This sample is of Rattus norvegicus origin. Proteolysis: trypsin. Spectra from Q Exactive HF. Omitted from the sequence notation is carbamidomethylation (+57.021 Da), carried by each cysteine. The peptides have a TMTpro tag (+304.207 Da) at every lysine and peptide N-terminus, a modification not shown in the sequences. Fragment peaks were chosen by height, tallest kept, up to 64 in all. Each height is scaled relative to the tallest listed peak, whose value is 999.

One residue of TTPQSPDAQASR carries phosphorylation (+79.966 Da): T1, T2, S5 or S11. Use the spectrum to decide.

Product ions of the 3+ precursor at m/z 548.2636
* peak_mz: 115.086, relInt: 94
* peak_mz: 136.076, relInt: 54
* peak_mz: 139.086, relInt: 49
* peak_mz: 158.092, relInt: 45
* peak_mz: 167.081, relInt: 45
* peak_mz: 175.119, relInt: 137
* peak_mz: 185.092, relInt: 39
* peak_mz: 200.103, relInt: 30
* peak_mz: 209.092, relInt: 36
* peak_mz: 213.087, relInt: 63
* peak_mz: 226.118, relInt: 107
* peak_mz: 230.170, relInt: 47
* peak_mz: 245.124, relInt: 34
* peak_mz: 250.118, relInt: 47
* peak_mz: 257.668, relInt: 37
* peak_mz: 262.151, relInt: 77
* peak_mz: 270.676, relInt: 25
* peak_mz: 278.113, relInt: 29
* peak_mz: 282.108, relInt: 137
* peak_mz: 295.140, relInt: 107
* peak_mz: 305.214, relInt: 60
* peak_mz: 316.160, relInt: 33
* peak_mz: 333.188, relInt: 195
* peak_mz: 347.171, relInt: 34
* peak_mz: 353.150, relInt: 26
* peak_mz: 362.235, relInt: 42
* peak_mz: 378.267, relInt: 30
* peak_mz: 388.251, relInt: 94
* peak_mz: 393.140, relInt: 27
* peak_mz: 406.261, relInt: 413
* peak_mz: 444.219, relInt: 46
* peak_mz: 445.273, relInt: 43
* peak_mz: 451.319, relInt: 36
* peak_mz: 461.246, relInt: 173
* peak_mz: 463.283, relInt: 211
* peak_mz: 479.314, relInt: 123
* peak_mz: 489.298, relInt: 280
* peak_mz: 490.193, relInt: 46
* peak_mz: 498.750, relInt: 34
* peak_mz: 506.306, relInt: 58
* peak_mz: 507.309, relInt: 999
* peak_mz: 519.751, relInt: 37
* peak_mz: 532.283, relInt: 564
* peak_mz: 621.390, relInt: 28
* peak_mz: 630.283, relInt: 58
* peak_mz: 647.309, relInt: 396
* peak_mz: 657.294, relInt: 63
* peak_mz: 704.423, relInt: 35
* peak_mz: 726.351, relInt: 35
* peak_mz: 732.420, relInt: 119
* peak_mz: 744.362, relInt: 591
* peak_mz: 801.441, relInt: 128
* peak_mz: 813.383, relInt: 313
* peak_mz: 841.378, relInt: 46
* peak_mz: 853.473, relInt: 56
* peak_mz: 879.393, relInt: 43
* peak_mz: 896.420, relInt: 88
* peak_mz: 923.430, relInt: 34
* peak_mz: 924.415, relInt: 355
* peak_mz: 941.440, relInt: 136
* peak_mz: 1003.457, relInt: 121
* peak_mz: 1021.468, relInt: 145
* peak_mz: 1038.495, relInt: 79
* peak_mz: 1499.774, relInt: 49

With the modification at S5, the peptide reads TTPQS(ph)PDAQASR. S5, not T2, is consistent with b2 at 507.309 and b4 at 732.420. b1 at 406.261, b2 at 507.309 and b4 at 732.420 can be matched with the modification on S5, but not with it on T1. y5 at 532.283, y6 at 647.309 and y7 at 744.362 can be explained by S5 but not by S11.

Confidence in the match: very high, 99%
Peak labels: 158.092: y1-NH3; 175.119: y1; 185.092: int PD-CO; 200.103: int AQ; 213.087: int PD; 226.118: int PQ; 245.124: y2-NH3; 262.151: y2; 305.214: intact tag; 316.160: y3-NH3; 333.188: y3; 378.267: a1; 406.261: b1; 444.219: y4-NH3; 461.246: y4; 479.314: a2; 489.298: b2-H2O; 507.309: b2; 519.751: y10-H3PO4^2+; 532.283: y5; 630.283: y6-NH3; 647.309: y6; 704.423: a4; 726.351: y7-H2O; 732.420: b4; 744.362: y7; 801.441: b5-H3PO4; 813.383: y8-H3PO4; 941.440: y9-H3PO4; 1038.495: y10-H3PO4